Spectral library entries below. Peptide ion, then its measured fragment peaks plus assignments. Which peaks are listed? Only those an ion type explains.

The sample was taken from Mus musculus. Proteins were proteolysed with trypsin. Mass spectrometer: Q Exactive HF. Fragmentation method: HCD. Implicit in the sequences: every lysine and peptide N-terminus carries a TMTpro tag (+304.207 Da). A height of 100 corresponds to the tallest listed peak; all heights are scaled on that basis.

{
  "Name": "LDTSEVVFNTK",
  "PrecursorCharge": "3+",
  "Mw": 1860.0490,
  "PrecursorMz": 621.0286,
  "MZ": [102.056, 120.082, 305.215, 451.322, 533.329, 552.371, 634.376, 648.403, 649.387, 666.413, 703.399, 721.408, 796.464, 813.485, 822.458, 850.453, 949.521],
  "h": [7, 26, 4, 22, 15, 25, 6, 4, 13, 16, 20, 7, 5, 7, 15, 100, 28],
  "ann": ["imm. E", "imm. F", "cleaved tag", "y1", "b2", "y2", "b3", "y3-H2O", "y3-NH3", "y3", "b4-H2O", "b4", "y4-NH3", "y4", "a5", "b5", "b6"]
}
Estimated probability: 99%

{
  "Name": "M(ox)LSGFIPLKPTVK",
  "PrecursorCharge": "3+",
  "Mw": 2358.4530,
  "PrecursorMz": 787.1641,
  "MZ": [120.082, 305.216, 451.322, 452.253, 501.338, 550.391, 565.336, 588.370, 590.903, 643.450, 645.393, 651.440, 695.972, 709.391, 730.481, 748.494, 765.829, 792.462, 828.466, 856.460, 905.547, 940.621, 969.547, 1180.796, 1390.939],
  "h": [8, 32, 32, 9, 10, 10, 4, 7, 7, 30, 14, 9, 30, 12, 8, 100, 12, 46, 9, 26, 51, 7, 21, 8, 22],
  "ann": ["imm. F", "cleaved tag", "y1", "b1", "b2-CH4SO", "y2", "b2", "b3-CH4SO", "y5(2+)", "int(PLK)", "b4-CH4SO", "y3", "y7(2+)", "b4", "y4-H2O", "y4", "p-CH4SO(3+)", "b5-CH4SO", "a5", "b5", "b11(2+)", "int(PLKPTV)", "b6", "y5", "y7"]
}
Estimated probability: 99%